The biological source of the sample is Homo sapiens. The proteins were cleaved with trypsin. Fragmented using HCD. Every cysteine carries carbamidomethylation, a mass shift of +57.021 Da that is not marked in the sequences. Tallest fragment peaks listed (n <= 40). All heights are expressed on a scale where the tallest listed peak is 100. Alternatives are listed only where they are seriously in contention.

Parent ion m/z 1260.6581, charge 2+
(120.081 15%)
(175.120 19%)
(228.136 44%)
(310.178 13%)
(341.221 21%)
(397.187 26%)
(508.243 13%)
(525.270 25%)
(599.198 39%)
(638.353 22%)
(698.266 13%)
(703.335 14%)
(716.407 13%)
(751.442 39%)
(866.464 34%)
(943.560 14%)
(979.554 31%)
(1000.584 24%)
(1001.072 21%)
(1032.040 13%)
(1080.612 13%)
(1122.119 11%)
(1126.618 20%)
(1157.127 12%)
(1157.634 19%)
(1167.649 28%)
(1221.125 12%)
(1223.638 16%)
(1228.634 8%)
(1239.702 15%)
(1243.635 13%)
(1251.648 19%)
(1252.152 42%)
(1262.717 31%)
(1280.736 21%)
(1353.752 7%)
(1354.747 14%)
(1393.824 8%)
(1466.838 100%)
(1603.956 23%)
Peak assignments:
y2 310.18
y4 525.27
y5 638.35
y6 751.44
y7 866.46
y8 979.55
y9 1126.62
y10 1239.70
y11 1353.75
y12 1466.84
b5 599.20
b6 698.27
y4-NH3 508.24
precursor-H2O 2+ 1251.65
precursor-NH3 2+ 1252.15
int LN 228.14
int LNL 341.22
Imm-F 120.08
Candidates:
- [-17.0265]-QEENDVVEKLNLFLDLLQSYK 99%
PTMs: cyclisation to pyroglutamate on the N-terminus
Molecular formula: C114H178N26O38
Precursor mass error: +8.8 ppm
Share of listed intensity explained: 58%
Protein match: Sorting nexin-8 (SNX8, Q9Y5X2)
Position in protein: 308-328
Neutral mass: 2519.302 Da
Residues whose order the peaks leave open: Q1-D5, V7-K9, Q18-S19, Y20-K21